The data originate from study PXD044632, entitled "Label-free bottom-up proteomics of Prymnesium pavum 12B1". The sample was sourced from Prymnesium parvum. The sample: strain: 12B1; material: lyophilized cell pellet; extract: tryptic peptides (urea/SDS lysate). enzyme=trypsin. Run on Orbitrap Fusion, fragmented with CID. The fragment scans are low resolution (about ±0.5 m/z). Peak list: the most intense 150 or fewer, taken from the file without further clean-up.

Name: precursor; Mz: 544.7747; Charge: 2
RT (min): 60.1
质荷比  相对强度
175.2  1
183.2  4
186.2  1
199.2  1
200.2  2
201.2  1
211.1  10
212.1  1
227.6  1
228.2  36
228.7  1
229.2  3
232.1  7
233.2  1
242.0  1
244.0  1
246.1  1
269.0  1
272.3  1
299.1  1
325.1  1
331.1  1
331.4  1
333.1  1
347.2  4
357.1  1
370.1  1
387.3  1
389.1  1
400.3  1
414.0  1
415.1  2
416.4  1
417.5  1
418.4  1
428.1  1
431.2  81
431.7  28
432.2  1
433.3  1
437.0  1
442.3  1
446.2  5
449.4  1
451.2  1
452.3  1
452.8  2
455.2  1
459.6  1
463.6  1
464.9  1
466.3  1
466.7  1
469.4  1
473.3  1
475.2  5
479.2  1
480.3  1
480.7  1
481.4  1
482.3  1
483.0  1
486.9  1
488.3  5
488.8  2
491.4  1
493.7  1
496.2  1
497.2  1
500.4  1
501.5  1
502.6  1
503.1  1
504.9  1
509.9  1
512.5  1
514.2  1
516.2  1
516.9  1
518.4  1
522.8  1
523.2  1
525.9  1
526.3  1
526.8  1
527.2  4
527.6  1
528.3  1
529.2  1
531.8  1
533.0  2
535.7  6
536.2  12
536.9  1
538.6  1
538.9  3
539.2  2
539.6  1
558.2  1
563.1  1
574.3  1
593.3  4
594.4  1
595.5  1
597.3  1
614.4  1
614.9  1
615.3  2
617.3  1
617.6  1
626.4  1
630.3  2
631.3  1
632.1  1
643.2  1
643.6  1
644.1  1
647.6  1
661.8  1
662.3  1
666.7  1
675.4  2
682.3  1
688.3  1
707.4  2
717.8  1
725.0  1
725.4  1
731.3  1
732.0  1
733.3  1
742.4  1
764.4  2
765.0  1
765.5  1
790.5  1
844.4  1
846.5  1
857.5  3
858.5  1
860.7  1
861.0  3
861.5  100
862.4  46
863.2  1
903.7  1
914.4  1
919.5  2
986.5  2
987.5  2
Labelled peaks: y2 = 232.1, y3 = 347.2, y4 = 446.2, y5 = 593.3, y8 = 861.5, y8 2+ = 431.2, y9 2+ = 488.3, b2 = 228.2, b8 = 857.5, b2-NH3 = 211.1, a2 = 200.2, precursor-H2O 2+ = 535.7, y5 iso1 = 594.4, b8 iso1 = 858.5, y8 iso1 = 862.4
Hits: {"INPGNFVDGR": "very strong, 99%"}
Molecular formula: C47H73N15O15
Theoretical neutral mass: 1087.5411 Da
Precursor error: -5.7 ppm
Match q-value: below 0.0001
Order not fixed by the main ion series: P3-N5, G9-R10